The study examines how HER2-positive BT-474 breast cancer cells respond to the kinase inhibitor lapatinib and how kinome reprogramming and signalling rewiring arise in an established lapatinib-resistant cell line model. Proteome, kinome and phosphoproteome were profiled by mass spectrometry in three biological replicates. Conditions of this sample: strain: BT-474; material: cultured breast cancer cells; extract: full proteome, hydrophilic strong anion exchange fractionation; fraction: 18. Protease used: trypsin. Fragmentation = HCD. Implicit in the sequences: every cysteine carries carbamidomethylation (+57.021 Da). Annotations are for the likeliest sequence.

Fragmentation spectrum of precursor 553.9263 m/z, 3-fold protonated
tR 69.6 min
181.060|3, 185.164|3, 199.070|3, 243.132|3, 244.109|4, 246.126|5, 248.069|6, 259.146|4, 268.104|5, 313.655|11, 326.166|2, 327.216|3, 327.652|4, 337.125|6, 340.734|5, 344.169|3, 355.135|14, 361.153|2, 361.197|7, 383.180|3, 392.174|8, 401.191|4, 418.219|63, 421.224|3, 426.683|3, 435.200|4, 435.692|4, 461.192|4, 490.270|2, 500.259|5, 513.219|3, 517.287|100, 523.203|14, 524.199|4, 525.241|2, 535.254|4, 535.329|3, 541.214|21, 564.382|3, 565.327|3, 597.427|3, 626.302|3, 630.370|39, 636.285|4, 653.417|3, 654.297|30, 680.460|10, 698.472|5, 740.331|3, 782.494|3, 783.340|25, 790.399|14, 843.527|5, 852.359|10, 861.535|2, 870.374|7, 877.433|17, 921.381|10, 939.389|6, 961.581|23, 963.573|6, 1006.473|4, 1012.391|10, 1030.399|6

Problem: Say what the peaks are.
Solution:
- 361.197: y2 +WR
- 418.219: y3 +G
- 517.287: y4 +V
- 259.146: y4++
- 630.370: y5 +I
- 790.399: y6 +C
- 877.433: y7 +S
- 1006.473: y8 +E
- 268.104: b2 +[Carbamyl]-SH
- 355.135: b3 +S
- 541.214: b4 +W
- 654.297: b5 +L
- 327.652: b5++
- 783.340: b6 +E
- 392.174: b6++
- 870.374: b7 +S
- 435.692: b7++
- 1030.399: b8 +C
- 344.169: y2-NH3
- 401.191: y3-NH3
- 500.259: y4-NH3
- 337.125: b3-H2O
- 523.203: b4-H2O
- 636.285: b5-H2O
- 852.359: b7-H2O
- 426.683: b7-H2O++
- 1012.391: b8-H2O
- 513.219: a4
- 626.302: a5
- 243.132: int LE
- 244.109: int GW
- 248.069: int SC
- 361.153: int SCI

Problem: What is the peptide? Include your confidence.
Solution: [Carbamyl]-SHSWLESCIVGWR
Confidence in the match: high, 99%

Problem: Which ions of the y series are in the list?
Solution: y2, y3, y4, y5, y6, y7 and y8.